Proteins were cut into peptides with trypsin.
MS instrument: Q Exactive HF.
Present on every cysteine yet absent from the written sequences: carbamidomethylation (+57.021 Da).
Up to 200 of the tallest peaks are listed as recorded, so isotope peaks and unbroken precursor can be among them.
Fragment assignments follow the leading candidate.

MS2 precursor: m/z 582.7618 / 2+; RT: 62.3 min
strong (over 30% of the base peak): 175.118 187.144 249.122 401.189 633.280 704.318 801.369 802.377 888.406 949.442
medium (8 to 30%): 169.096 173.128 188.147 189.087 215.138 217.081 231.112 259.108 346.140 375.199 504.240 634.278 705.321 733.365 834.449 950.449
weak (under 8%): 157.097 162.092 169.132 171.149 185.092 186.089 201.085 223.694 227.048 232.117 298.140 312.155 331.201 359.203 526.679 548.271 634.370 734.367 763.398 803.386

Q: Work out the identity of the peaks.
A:
175.12 y1+
375.20 y3+
504.24 y4+
633.28 y5+
704.32 y6+
801.37 y7+
401.19 y7++
888.41 y8+
259.11 b2-H2O+
346.14 b3-H2O+
249.12 a2+
157.10 int SP-CO
169.10 int PA
185.09 int SP
201.09 int AE
298.14 int PAE
634.28 y5+ iso1
705.32 y6+ iso1
802.38 y7+ iso1
803.39 y7+ iso2

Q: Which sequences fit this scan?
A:
* EFSPAEEAER [99%]

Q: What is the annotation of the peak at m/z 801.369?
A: Ion: y7+. m/z: 801.369. Corresponds to the last 7 residues (PAEEAER), charge 1+.

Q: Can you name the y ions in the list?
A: y1, y3, y4, y5, y6, y7 and y8.

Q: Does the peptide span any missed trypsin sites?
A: None present.